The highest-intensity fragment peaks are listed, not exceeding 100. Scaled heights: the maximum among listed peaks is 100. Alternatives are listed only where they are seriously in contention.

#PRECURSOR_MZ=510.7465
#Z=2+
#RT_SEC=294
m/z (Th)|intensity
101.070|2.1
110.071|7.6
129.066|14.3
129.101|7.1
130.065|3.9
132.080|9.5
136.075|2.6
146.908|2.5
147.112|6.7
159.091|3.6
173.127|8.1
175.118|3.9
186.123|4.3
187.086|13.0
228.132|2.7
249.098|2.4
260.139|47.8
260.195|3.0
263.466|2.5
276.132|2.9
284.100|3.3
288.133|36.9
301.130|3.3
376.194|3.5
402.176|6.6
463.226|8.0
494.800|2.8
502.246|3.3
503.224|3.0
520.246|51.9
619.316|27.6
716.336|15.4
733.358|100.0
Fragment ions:
175.118,y1 +R
376.194,y3 +SN
463.226,y4 +S
520.246,y5 +G
619.316,y6 +V
733.358,y7 +N
288.133,b2 +TW
402.176,b3 +N
503.224,y5-NH3
716.336,y7-NH3
260.139,a2
301.130,internal WN
159.091,imm W
First choice: TWNVGSSNR
Match confidence: firm
Modifications: none
Share of listed intensity explained: 75%
Neutral mass: 1019.478 Da
Order not fixed by the main ion series: T1-W2, S7-N8

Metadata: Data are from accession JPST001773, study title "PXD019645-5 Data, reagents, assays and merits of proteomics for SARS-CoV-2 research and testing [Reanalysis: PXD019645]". Digestion: trypsin. Instrument | Orbitrap Fusion Lumos.